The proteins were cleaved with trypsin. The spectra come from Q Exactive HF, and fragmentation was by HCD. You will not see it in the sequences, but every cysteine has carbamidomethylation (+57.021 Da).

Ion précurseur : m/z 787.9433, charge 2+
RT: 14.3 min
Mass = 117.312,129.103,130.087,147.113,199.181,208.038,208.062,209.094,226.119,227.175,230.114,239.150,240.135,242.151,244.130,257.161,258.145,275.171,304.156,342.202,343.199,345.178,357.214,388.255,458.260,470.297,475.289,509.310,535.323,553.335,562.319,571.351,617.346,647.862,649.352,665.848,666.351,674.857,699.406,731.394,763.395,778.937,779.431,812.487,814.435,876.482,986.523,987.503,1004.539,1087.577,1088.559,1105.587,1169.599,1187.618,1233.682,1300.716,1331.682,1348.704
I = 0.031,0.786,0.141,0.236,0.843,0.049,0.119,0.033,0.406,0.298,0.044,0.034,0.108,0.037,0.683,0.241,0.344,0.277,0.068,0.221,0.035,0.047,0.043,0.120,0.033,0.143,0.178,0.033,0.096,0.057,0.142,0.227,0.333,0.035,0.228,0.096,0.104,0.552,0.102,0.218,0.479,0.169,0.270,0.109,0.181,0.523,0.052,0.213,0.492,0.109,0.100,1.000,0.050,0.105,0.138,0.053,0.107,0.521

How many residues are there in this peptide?
Residues: 14.

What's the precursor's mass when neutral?
By the relation M = (m/z − 1.00728) × 2, M is 1573.872 Da.

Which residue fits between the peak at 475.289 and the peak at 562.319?
Observed difference: 87.030. Matching residue: serine (S). Residue mass: 87.032.

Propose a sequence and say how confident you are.
* IIDKTQLNSSSLQK (confidence 99%)

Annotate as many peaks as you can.
147.113: y(1), 275.171: y(2), 388.255: y(3), 475.289: y(4), 562.319: y(5), 649.352: y(6), 763.395: y(7), 876.482: y(8), 1004.539: y(9), 1105.587: y(10), 1233.682: y(11), 617.346: y(11)^2, 1348.704: y(12), 674.857: y(12)^2, 731.394: y(13)^2, 227.175: b(2), 342.202: b(3), 470.297: b(4), 571.351: b(5), 699.406: b(6), 812.487: b(7), 1187.618: b(11), 1300.716: b(12), 129.103: y(1)-H2O, 130.087: y(1)-NH3, 257.161: y(2)-H2O, 258.145: y(2)-NH3, 458.260: y(4)-NH3, 986.523: y(9)-H2O, 987.503: y(9)-NH3, 1087.577: y(10)-H2O, 1088.559: y(10)-NH3, 1331.682: y(12)-NH3, 665.848: y(12)-H2O^2, 666.351: y(12)-NH3^2, 553.335: b(5)-H2O, 199.181: a(2), 778.937: precursor-H2O^2, 779.431: precursor-NH3^2, 230.114: int(TQ), 242.151: int(QL), 244.130: int(DK), 343.199: int(TQL), 345.178: int(DKT), 357.214: int(IDK)

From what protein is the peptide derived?
Serine/threonine-protein kinase MARK2 (MARK2, Q7KZI7), residues 83 to 96.